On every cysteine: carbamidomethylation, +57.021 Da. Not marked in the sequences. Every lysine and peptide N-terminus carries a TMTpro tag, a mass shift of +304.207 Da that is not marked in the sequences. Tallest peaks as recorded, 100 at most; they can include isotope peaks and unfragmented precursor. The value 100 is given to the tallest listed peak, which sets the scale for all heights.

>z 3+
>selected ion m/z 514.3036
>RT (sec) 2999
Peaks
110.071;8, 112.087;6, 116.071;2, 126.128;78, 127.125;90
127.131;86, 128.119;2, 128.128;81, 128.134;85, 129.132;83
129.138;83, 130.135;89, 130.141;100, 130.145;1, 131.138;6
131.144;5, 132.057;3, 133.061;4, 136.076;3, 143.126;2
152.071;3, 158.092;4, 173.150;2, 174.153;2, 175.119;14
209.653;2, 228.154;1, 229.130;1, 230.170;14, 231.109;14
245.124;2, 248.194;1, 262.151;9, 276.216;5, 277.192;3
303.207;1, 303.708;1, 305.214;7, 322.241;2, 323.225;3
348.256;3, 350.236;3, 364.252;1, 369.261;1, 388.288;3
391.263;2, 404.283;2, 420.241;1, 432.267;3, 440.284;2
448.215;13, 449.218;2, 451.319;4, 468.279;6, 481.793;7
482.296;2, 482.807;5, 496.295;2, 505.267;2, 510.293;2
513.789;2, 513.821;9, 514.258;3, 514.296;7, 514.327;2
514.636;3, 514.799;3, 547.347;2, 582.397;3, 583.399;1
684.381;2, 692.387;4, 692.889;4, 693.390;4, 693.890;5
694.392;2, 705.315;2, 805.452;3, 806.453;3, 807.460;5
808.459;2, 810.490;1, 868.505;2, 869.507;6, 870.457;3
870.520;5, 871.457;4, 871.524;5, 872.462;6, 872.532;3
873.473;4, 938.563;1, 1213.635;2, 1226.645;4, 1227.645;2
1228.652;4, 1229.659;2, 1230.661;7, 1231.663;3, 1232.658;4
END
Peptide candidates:
1. KVAADGESR, likely, 65%
2. something unlisted, unlikely, 35%
Measured neutral mass: 1539.889 Da
Peaks accounted for: 112.087 = imm(R-NH3), 126.128 = reporter, 127.125 = reporter, 127.131 = reporter, 128.128 = reporter, 128.134 = reporter, 129.132 = reporter, 129.138 = reporter, 130.135 = reporter, 130.141 = reporter, 130.145 = reporter, 131.138 = reporter, 131.144 = reporter, 158.092 = y1-NH3, 175.119 = y1, 245.124 = y2-NH3, 262.151 = y2, 305.214 = cleaved tag, 369.261 = b1(2+), 448.215 = y4, 449.218 = y4+i, 547.347 = b5(2+), 705.315 = y7

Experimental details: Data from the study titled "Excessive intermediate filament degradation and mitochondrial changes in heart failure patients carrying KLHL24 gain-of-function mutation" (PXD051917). Sample from Homo sapiens. Protease: trypsin. Measured on Orbitrap Exploris 480 (HCD).